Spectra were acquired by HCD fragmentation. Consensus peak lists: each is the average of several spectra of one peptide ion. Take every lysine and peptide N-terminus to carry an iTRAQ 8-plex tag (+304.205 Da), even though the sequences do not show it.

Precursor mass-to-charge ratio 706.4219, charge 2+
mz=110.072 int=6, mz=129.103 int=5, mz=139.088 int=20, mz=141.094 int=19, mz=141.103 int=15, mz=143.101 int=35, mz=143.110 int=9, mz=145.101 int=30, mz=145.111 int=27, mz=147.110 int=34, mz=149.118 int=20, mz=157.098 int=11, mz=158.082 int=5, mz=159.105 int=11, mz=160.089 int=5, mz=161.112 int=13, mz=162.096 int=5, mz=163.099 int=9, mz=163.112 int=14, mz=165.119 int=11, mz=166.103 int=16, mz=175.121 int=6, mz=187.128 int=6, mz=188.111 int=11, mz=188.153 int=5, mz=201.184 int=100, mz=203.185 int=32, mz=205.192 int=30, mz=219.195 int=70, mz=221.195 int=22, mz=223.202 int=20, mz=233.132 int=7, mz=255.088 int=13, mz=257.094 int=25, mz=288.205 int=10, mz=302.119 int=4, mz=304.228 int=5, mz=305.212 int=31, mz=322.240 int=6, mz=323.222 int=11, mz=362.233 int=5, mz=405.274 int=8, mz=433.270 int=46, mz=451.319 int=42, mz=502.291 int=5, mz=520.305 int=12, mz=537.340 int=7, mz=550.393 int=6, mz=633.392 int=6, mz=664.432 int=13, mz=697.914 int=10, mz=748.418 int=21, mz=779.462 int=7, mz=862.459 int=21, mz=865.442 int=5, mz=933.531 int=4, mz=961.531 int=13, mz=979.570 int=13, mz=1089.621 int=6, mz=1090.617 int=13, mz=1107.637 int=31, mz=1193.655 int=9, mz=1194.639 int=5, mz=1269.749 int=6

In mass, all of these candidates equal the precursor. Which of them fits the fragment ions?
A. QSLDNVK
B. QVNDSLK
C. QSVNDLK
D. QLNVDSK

Result: A, QSLDNVK. Matching b and y ions: 11 for A, 4 for B, 5 for C and 4 for D.

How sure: confident, 99%
Ions assigned: 433.27 = b1, 451.32 = y1, 305.21 = tag ion, 748.42 = b4, 862.46 = b5, 961.53 = b6, 979.57 = y6, 664.43 = y3, 520.31 = b2, 697.91 = parent-NH3++, 405.27 = a1, 779.46 = y4, 633.39 = b3, 550.39 = y2, 502.29 = b2-H2O, 933.53 = a6